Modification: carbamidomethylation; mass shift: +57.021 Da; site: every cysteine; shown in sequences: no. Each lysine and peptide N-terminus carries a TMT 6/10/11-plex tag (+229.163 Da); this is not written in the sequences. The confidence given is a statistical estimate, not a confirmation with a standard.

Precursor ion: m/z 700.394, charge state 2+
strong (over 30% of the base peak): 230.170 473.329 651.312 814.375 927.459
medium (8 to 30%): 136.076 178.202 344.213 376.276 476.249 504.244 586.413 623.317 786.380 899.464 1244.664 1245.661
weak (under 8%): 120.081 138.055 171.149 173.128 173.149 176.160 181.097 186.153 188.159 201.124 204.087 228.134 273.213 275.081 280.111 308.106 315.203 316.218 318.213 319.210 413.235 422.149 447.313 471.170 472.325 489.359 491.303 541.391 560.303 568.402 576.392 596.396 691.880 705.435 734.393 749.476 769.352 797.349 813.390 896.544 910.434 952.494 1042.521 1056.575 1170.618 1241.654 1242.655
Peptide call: NCFYIPK [almost certain]
Modifications: only the fixed ones
Chemical formula: C60[13C]8H104N12[15N]2O15S
Calculated monoisotopic mass: 1398.7735 Da
Explained intensity: 81%
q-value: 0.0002
Fragment assignments:
473.329,y2
814.375,b4
230.170,whole tag
927.459,b5
651.312,b3
786.380,a4
376.276,y1
504.244,b2
623.317,a3
476.249,a2
344.213,b1
899.464,a5
586.413,y3
136.076,immonium Y
691.880,precursor-NH3^2
749.476,y4
471.170,internal CFY
316.218,a1
797.349,b4-NH3
896.544,y5
1056.575,y6
120.081,immonium F
308.106,internal CF
910.434,b5-NH3
280.111,internal CF-CO
568.402,y3-H2O

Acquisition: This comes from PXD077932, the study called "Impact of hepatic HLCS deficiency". organism=Mus musculus. Experimental condition: run type: fraction series; material: liver; genotype: Hlcs floxed; time: 24 h fasted; tmt mix: eGFP-injected control and iCre-injected Hlcs liver knockout; fraction: 11. The proteins had been digested by trypsin. MS instrument: Orbitrap Fusion Lumos | fragmentation: HCD.